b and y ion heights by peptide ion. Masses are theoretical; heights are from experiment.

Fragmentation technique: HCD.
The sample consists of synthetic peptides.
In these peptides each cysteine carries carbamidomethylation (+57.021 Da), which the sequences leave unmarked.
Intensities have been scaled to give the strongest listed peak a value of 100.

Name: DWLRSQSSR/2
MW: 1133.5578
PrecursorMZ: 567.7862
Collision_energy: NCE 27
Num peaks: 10
175.119 6 y1
262.151 1 y2
302.114 6 b2
415.198 1 b3
510.273 100 y8++
564.274 6 y5
571.299 3 b4
786.389 2 b6
873.421 1 b7
960.453 3 b8

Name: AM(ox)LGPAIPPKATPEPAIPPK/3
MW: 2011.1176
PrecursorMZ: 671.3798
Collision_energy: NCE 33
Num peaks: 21
147.113 5 y1
219.080 30 b2
244.166 18 y2
332.164 6 b3
341.218 100 y3
389.185 4 b4
454.302 2 y4
557.275 3 b6
622.392 6 y6
623.364 5 y12++
670.359 3 b7
671.890 43 y13++
728.432 1 y14++
812.477 4 y16++
840.988 7 y17++
848.488 6 y8
897.530 3 y18++
949.535 2 y9
1020.572 4 y10
1245.720 4 y12
1342.773 15 y13

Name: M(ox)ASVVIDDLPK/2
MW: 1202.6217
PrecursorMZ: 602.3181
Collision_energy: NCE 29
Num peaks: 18
147.113 9 y1
219.080 84 b2
244.166 58 y2
306.112 34 b3
357.250 13 y3
400.232 2 y7++
405.180 4 b4
472.277 15 y4
504.249 8 b5
587.304 24 y5
617.333 2 b6
700.388 60 y6
799.456 100 y7
847.387 4 b8
898.524 47 y8
960.471 3 b9
985.556 70 y9
1056.594 14 y10

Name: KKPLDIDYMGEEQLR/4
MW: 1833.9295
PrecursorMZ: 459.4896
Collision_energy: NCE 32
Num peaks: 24
129.102 27 b2++
175.119 51 y1
257.197 7 b2
288.203 35 y2
325.183 2 b8+++
348.226 2 b6++
405.740 30 b7++
416.262 67 y3
467.334 3 b4
487.271 34 b8++
545.304 100 y4
552.792 4 b9++
554.280 21 b14+++
581.302 6 b10++
582.361 10 b5
645.824 3 b11++
674.347 28 y5
695.445 4 b6
710.345 2 b12++
731.368 86 y6
810.472 35 b7
973.535 13 b8
1104.576 1 b9
1161.597 2 b10

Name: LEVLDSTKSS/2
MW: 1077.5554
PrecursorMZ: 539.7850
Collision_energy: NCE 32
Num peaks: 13
106.050 4 y1
193.082 7 y2
243.134 100 b2
321.177 15 y3
342.202 22 b3
418.722 1 y8++
422.225 6 y4
509.257 18 y5
570.313 1 b5
624.284 33 y6
737.368 34 y7
836.436 36 y8
965.479 9 y9

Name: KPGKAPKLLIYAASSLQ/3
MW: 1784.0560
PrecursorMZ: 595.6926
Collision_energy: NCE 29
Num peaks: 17
147.076 100 y1
226.155 5 b2
260.160 15 y2
283.176 1 b3
411.271 2 b4
467.316 2 b9++
482.309 2 b5
523.858 6 b10++
605.390 7 b11++
640.908 16 b12++
676.427 26 b13++
719.943 17 b14++
763.459 39 b15++
820.001 27 b16++
933.624 3 b9
1046.708 4 b10
1209.772 2 b11